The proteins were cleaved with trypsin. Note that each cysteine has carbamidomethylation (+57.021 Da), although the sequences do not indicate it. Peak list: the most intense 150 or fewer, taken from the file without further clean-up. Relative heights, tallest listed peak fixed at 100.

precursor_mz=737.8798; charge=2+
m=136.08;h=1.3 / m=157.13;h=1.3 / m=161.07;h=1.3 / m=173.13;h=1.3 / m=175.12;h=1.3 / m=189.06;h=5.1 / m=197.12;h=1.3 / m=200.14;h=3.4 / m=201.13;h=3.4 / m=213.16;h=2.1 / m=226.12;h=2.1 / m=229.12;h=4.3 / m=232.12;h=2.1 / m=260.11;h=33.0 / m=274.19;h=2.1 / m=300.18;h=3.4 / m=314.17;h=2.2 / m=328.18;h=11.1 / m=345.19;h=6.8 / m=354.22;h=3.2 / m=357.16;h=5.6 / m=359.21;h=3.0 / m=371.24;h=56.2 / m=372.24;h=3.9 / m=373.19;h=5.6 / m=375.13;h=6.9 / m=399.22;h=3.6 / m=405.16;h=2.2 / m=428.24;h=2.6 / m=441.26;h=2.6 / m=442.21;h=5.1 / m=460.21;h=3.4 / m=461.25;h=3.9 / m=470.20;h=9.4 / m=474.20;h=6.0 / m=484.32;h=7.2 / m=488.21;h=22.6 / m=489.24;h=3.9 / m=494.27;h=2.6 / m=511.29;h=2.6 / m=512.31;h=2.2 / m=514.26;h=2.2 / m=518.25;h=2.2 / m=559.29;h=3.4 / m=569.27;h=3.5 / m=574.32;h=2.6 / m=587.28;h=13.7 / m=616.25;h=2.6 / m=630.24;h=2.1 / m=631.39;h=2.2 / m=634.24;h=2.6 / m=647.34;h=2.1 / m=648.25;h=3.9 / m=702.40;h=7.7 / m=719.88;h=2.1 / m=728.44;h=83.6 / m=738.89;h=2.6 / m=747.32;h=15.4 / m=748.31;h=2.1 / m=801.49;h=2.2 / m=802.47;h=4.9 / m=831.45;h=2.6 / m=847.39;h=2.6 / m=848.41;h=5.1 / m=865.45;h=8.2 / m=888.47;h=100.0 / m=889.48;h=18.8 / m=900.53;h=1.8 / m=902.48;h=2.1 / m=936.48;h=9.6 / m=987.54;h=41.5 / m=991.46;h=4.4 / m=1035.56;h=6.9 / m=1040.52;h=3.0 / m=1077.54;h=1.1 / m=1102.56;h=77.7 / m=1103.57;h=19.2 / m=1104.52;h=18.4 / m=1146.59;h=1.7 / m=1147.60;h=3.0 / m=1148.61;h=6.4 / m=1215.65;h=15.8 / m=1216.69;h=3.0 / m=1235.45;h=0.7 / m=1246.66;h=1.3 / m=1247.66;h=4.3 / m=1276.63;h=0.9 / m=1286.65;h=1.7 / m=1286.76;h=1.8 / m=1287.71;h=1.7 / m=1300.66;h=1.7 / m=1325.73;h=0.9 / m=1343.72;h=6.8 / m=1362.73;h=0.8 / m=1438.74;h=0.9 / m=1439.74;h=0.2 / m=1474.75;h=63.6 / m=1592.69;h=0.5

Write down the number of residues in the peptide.
Number of residues: 13.

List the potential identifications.
MGALDVCPFIPVR
ID confidence: 99%
Runners-up: none

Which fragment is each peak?
161.07 = a2 | 175.12 = y1 | 232.12 = a3 | 260.11 = b3 | 274.19 = y2 | 328.18 = internal-LDV | 345.19 = a4 | 357.16 = internal-VCP | 371.24 = y3 | 372.24 = y3 M+1 | 373.19 = b4 | 375.13 = internal-DVC | 399.22 = internal-ALDV | 405.16 = internal-CPF | 470.20 = b5-H2O | 484.32 = y4 | 488.21 = b5 | 494.27 = y8²⁺ | 559.29 = a6 | 569.27 = b6-H2O | 587.28 = b6 | 631.39 = y5 | 728.44 = y6 | 747.32 = b7 | 888.47 = y7 | 889.48 = y7 M+1 | 987.54 = y8 | 991.46 = b9 | 1102.56 = y9 | 1103.57 = y9 M+1 | 1104.52 = b10 | 1215.65 = y10 | 1300.66 = b12 | 1343.72 = y12 | 1474.75 = precursor

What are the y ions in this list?
y1, y2, y3, y4, y5, y6, y7, y8, y9, y10 and y12.

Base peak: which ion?
m/z 888.47, ion y7, the last 7 residues (CPFIPVR), charge 1+.

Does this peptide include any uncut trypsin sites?
None were missed.